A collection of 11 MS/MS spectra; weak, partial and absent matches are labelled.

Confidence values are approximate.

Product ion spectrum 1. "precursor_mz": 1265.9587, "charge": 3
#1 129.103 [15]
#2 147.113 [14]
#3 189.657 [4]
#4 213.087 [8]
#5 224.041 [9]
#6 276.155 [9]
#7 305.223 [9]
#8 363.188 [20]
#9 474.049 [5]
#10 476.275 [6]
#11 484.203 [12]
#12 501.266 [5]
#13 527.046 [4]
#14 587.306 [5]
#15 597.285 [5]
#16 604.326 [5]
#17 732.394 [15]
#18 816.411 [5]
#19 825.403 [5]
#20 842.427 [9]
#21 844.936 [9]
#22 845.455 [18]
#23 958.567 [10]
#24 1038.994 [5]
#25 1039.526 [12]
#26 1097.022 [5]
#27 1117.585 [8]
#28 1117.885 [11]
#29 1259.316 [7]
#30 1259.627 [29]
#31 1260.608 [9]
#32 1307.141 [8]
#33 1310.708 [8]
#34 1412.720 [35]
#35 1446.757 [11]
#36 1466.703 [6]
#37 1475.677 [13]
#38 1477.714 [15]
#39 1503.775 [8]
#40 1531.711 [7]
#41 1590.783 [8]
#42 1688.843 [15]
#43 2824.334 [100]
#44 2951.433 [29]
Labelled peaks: y1-H2O+ = 129.103, y1+ = 147.113, b2-H2O+ = 213.087, y2+ = 276.155, y3+ = 363.188, y4+ = 476.275, b5-H2O+ = 484.203, y5-NH3+ = 587.306, b6-H2O+ = 597.285, y5+ = 604.326, y6+ = 732.394, y15++ = 816.411, b8-NH3+ = 825.403, b8+ = 842.427, y16++ = 844.936, y8+ = 958.567, p-NH3+++ = 1259.627, y12+ = 1446.757, b28-NH3++ = 1466.703, y13+ = 1503.775, y16+ = 1688.843, y26+ = 2824.334
Ranked matches:
* ETVDGLNIKPDGTYVDC[+71.0371]TLGGAGHSTYLLQQLSEK picked at isotope +2 - 0.85
* ETVDGLN[+0.9840]IKPDGTYVDC[+71.0371]TLGGAGHSTYLLQQLSEK picked at isotope +1 - 0.05
Deamidation and a 13C precursor both add about 1 Da.

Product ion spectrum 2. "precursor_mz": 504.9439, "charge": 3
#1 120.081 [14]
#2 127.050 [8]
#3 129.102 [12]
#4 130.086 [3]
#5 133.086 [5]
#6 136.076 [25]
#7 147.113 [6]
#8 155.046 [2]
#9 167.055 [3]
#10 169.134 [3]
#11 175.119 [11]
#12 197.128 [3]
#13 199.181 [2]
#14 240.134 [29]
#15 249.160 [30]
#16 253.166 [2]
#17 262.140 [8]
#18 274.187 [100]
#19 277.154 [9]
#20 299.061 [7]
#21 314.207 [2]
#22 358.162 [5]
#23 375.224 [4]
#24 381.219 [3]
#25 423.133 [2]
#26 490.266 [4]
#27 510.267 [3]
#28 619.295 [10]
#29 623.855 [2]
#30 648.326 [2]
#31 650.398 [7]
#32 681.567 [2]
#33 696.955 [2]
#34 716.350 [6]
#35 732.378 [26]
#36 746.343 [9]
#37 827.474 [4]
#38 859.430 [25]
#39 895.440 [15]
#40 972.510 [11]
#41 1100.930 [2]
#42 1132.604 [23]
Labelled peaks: imm. F = 120.081, a2+ = 127.050, b2+ = 155.046, y1+ = 175.119, a3+ = 240.134, y2+ = 274.187, b4+ = 381.219, y4+ = 490.266, y8++ = 510.267, y5+ = 619.295, b6+ = 650.398, y6+ = 716.350, y9+ = 1132.604
Ranked matches:
* N(-17.03)GLLIRFPETDVR - 0.70
* anything else - 0.30

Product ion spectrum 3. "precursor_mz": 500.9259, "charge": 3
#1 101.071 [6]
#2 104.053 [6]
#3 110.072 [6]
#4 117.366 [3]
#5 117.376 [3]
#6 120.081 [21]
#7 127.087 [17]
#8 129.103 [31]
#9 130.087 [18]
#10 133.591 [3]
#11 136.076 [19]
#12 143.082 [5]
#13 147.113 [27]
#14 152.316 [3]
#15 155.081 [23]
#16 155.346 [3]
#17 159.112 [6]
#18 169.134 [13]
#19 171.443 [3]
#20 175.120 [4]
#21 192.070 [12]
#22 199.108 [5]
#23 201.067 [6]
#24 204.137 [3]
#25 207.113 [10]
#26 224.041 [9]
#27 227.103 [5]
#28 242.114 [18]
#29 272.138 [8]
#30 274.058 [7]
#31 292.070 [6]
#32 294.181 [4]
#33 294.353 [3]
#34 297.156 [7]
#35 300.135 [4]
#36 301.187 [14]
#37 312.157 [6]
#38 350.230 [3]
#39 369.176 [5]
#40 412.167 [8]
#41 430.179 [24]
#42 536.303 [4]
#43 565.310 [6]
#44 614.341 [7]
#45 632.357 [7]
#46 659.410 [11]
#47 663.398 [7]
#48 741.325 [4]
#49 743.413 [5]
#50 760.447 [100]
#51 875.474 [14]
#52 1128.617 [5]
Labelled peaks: imm. M = 104.053, imm. F = 120.081, a2+ = 127.087, y1-H2O+ = 129.103, y1-NH3+ = 130.087, y1+ = 147.113, b2+ = 155.081, b3+ = 242.114, y2+ = 294.181, int PVD = 312.157, int GPVD = 369.176, b5-H2O+ = 412.167, b5+ = 430.179, y9++ = 536.303, int PNRVF = 614.341, y5+ = 663.398, b8+ = 741.325, y6-NH3+ = 743.413, y6+ = 760.447, y7+ = 875.474, y10+ = 1128.617
Ranked matches:
* PGSMGPVDPNRVFK - 0.99
Precursor error: +0.3 ppm

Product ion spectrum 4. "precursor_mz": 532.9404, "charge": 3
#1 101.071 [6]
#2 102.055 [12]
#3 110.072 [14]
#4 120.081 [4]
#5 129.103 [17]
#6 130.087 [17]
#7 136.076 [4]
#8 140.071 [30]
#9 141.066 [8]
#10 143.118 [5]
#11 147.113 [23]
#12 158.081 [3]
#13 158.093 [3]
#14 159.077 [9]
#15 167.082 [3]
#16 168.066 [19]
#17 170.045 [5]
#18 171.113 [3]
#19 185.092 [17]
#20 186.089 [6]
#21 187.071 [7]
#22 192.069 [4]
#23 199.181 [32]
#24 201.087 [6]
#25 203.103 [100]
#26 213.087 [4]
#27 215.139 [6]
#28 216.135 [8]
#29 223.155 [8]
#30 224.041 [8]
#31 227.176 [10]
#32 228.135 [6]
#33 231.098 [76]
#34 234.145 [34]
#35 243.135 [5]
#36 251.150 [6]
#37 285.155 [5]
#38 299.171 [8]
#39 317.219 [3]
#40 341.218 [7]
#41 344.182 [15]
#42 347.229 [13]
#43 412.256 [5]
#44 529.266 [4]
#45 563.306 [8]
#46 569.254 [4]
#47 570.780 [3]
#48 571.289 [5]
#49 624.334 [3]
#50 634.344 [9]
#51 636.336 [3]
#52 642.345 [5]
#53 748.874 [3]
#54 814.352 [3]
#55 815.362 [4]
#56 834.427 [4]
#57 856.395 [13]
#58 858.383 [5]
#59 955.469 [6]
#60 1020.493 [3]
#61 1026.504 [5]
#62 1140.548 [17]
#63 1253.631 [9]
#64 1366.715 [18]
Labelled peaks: imm. E = 102.055, y1-H2O+ = 129.103, y1-NH3+ = 130.087, int AS-H2O = 141.066, int AV-CO = 143.118, y1+ = 147.113, int NA-CO = 158.093, int AS = 159.077, int AV = 171.113, int NA = 186.089, int LI-CO = 199.181, a2+ = 203.103, b2-H2O+ = 213.087, int EL-CO = 215.139, y2-H2O+ = 216.135, int LI = 227.176, int IN = 228.135, b2+ = 231.098, y2+ = 234.145, int EL = 243.135, int NAV = 285.155, int INA = 299.171, int LIN = 341.218, b3+ = 344.182, y3+ = 347.229, int LINA = 412.256, y5+ = 563.306, y11++ = 570.780, b6-H2O+ = 624.334, y6+ = 634.344, b6+ = 642.345, y8+ = 856.395, y9+ = 955.469, y10+ = 1026.504, y11+ = 1140.548, y12+ = 1253.631, y13+ = 1366.715
Ranked matches:
* TELINAVAEASELSK plus a sodium ion in place of a proton (+21.982 Da), site not determined - 0.90

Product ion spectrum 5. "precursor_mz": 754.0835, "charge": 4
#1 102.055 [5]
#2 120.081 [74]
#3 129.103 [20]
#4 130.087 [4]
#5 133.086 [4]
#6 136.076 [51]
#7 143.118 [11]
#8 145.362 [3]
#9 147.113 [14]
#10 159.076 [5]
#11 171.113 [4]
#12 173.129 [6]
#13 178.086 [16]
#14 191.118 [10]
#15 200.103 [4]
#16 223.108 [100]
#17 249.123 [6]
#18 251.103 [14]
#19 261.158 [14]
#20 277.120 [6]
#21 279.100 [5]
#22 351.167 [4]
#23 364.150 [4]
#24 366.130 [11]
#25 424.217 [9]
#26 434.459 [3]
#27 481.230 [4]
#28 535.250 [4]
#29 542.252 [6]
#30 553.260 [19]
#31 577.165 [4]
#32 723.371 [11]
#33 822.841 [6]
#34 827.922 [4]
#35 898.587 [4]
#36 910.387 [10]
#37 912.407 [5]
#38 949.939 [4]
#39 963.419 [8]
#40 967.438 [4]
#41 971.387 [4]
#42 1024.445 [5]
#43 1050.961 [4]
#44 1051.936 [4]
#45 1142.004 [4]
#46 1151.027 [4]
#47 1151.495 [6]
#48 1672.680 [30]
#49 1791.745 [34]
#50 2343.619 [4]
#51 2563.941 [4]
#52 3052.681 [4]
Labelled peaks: no assignments
Ranked matches: not identified

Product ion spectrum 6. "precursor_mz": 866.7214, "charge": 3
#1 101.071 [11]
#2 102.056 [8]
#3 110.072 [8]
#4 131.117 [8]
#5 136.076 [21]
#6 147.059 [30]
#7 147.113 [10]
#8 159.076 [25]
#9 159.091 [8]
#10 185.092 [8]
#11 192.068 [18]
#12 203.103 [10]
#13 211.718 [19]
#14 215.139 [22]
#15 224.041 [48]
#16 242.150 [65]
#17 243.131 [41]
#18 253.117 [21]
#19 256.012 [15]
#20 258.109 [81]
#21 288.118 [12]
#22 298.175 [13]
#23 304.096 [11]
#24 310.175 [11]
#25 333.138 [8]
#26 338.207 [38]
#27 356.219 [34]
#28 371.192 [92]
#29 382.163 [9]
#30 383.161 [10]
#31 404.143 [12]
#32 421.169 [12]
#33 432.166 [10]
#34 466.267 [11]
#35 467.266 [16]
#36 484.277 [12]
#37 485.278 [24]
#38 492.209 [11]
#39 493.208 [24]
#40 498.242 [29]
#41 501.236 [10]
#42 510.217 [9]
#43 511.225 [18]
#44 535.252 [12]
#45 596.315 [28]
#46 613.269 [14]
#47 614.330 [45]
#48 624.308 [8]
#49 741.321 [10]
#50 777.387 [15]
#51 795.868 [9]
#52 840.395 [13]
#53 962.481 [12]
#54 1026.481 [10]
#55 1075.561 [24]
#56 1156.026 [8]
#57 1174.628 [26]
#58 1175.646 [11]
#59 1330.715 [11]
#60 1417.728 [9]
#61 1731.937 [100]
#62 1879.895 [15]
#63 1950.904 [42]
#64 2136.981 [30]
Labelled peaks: imm. Q = 101.071, imm. E = 102.056, imm. H = 110.072, imm. Y = 136.076, y1+ = 147.113, b2+ = 159.076, imm. W = 159.091, b3+ = 288.118, int N[+0.9840]GM = 304.096, y2+ = 310.175, int C[+71.0371]WA = 432.166, y4+ = 498.242, y5+ = 613.269, y6+ = 741.321, y14++ = 795.868, y7+ = 840.395, y9+ = 1026.481, y20++ = 1156.026, y17+ = 1879.895, y18+ = 1950.904, y19+ = 2136.981
Ranked matches:
* TGEC[+71.0371]WAFAAHQNGQSVVQN[+0.9840]GMYK - 0.90

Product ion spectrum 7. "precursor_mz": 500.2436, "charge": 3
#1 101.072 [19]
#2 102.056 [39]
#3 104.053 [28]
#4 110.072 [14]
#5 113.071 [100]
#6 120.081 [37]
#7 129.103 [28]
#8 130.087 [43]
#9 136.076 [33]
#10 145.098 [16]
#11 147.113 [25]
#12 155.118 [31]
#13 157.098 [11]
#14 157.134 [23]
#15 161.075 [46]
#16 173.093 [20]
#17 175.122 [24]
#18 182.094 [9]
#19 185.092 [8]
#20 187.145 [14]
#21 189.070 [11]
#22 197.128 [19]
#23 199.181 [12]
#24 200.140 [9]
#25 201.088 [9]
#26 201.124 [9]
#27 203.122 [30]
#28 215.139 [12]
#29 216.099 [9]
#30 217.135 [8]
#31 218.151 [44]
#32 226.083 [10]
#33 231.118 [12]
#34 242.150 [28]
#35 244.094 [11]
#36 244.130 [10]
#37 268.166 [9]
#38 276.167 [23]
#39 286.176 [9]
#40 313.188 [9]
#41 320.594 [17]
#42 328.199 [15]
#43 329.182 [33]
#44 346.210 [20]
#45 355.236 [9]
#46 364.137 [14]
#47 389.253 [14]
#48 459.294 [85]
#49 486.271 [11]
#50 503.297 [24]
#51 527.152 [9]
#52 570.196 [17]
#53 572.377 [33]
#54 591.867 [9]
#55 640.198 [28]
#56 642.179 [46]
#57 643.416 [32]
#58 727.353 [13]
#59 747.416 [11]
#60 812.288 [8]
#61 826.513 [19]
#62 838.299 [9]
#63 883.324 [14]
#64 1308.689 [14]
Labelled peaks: imm. Q = 101.072, imm. M = 104.053, y1-H2O+ = 129.103, y1-NH3+ = 130.087, y1+ = 147.113, a2+ = 161.075, b2+ = 189.070, y2-H2O+ = 200.140, y2-NH3+ = 201.124, y2+ = 218.151, int ITA-H2O = 268.166, int ITA = 286.176, int LQA = 313.188, y3-H2O+ = 328.199, y3-NH3+ = 329.182, y3+ = 346.210, int ILQ = 355.236, y4+ = 459.294, b5+ = 527.152, y5+ = 572.377, b6+ = 642.179, y6+ = 643.416, b8-H2O+ = 838.299
Ranked matches:
* GMADQDITAILQAK with an aluminium ion in place of three protons (+23.958 Da) (unlocalised) - 0.90

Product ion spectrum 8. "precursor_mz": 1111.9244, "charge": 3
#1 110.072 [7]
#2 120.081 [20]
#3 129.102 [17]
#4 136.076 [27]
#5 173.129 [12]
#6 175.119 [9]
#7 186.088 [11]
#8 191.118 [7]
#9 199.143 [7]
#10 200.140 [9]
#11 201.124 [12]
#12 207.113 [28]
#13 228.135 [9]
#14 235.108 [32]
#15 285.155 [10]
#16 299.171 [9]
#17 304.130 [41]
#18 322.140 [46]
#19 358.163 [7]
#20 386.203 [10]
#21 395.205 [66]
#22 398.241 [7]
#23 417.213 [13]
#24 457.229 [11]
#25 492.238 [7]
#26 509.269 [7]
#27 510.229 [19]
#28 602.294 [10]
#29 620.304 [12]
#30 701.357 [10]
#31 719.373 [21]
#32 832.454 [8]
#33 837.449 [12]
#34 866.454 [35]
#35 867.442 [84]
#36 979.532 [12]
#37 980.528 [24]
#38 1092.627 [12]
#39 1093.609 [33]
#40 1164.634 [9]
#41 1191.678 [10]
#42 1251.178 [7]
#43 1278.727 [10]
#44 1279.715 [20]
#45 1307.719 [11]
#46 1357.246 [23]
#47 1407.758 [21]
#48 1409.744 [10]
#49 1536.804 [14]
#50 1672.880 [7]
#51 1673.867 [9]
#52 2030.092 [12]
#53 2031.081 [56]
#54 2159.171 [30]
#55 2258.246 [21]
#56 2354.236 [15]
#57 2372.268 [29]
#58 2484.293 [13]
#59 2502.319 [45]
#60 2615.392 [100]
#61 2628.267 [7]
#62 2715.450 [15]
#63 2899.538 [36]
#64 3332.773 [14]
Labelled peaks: imm. H = 110.072, imm. F = 120.081, imm. Y = 136.076, int SL-CO = 173.129, y1+ = 175.119, int GQ = 186.088, int QV-CO = 200.140, int SL = 201.124, a2+ = 207.113, int QV = 228.135, b2+ = 235.108, int GQV = 285.155, int LGQ = 299.171, b3-H2O+ = 304.130, b3+ = 322.140, int IED = 358.163, int SLGQ = 386.203, y3+ = 395.205, int LGQV = 398.241, b4-H2O+ = 417.213, int VIED = 457.229, b5+ = 492.238, y4+ = 510.229, b6-H2O+ = 602.294, b6+ = 620.304, b7-H2O+ = 701.357, b7+ = 719.373, b8+ = 832.454, y14++ = 837.449, y7+ = 867.442, y8+ = 980.528, y9+ = 1093.609, y11+ = 1279.715, y13+ = 1536.804, y14+ = 1673.867, y17+ = 2031.081, y18+ = 2159.171, y19+ = 2258.246, b21+ = 2354.236, y21-H2O+ = 2484.293, y21+ = 2502.319, y22+ = 2615.392, y25+ = 2899.538
Ranked matches:
* AYSLGQVIEDVKPFIHQESVIIPFLN(+0.98)GYR - 0.98
Precursor error: +2.1 ppm

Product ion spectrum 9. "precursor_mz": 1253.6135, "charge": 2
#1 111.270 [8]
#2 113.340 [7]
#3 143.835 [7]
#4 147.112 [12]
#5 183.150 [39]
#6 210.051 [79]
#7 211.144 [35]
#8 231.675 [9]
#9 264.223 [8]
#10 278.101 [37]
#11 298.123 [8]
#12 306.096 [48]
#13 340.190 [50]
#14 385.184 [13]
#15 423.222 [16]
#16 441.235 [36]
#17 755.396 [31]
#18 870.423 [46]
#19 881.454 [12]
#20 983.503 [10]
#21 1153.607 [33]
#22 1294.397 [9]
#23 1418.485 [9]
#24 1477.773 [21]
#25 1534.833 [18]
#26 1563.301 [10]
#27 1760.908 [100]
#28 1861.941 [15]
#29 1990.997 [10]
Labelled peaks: y1+ = 147.112, int PI-CO = 183.150, int PI = 211.144, a2+ = 278.101, b2+ = 306.096, int PIET = 441.235, y7+ = 755.396, y8+ = 870.423, y9+ = 983.503, y11+ = 1153.607, y14+ = 1477.773, y15+ = 1534.833, y17+ = 1760.908, y18+ = 1861.941, y19+ = 1990.997
Ranked matches:
* MC[+71.0371]PIETPEGPNIGLIN[+0.9840]SLSSYAK - 0.90

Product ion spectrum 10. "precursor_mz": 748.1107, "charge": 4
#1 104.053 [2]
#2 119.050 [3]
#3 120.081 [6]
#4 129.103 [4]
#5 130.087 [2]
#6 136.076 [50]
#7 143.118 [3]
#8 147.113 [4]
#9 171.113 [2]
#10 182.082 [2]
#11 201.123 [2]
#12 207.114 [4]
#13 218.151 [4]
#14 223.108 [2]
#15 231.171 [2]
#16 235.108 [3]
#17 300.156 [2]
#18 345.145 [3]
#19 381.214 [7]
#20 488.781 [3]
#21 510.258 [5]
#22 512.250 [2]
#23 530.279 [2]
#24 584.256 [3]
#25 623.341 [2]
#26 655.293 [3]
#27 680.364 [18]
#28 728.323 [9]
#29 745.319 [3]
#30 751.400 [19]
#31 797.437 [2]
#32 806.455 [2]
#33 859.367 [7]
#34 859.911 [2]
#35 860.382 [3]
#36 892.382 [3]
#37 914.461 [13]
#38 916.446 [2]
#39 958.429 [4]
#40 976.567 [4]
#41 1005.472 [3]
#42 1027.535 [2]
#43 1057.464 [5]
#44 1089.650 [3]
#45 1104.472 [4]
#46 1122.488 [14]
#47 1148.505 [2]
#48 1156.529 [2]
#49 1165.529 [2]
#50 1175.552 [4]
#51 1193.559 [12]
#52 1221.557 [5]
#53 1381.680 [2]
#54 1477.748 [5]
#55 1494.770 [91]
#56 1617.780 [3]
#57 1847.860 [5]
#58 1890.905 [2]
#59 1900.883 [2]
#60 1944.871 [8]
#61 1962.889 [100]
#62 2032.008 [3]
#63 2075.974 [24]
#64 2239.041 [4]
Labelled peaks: imm. M = 104.053, imm. F = 120.081, y1-H2O+ = 129.103, y1-NH3+ = 130.087, imm. Y = 136.076, int GI-CO = 143.118, y1+ = 147.113, int GI = 171.113, y2-NH3+ = 201.123, int YA-CO = 207.114, y2+ = 218.151, int YA = 235.108, int GIE = 300.156, y3+ = 381.214, y4+ = 510.258, b4+ = 512.250, y5+ = 623.341, y6+ = 680.364, b6+ = 728.323, y7+ = 751.400, b7+ = 859.367, b14++ = 859.911, y8+ = 914.461, b8+ = 958.429, b13+ = 1617.780, b15+ = 1847.860, b16-H2O+ = 1944.871, b16+ = 1962.889, y17+ = 2032.008, b17+ = 2075.974, b18+ = 2239.041
Ranked matches:
* RPE(+14.02)DTDMVIFRENTEDIYAGIEYAK - 0.35
* R(+14.02)PEDTDMVIFRENTEDIYAGIEYAK - 0.30
* RPED(+14.02)TDMVIFRENTEDIYAGIEYAK - 0.20
* anything else - 0.15
Localization is not certain.

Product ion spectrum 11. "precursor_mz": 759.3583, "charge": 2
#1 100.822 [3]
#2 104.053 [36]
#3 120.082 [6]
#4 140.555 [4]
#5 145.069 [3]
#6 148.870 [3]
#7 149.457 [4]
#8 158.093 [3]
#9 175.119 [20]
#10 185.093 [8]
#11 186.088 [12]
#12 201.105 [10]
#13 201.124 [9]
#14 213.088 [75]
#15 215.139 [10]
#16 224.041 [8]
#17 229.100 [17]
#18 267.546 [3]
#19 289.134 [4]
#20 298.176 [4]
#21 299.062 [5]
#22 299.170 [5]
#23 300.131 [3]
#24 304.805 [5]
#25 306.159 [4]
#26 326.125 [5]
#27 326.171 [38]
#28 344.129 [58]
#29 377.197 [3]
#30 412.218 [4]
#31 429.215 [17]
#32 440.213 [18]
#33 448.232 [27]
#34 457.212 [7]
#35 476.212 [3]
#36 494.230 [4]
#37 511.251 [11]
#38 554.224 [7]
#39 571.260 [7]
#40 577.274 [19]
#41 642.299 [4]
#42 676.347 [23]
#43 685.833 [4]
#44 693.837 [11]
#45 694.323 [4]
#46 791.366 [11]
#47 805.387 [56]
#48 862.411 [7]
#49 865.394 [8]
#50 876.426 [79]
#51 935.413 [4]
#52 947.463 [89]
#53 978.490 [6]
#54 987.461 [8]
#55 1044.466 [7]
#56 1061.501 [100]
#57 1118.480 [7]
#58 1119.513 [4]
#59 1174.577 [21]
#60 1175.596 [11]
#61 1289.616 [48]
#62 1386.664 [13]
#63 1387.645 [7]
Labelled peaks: no assignments
Ranked matches: unidentified

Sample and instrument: The sample originates from Bacillus subtilis subsp. subtilis str. 168. enzyme=trypsin. The mass spectrometer was Q Exactive.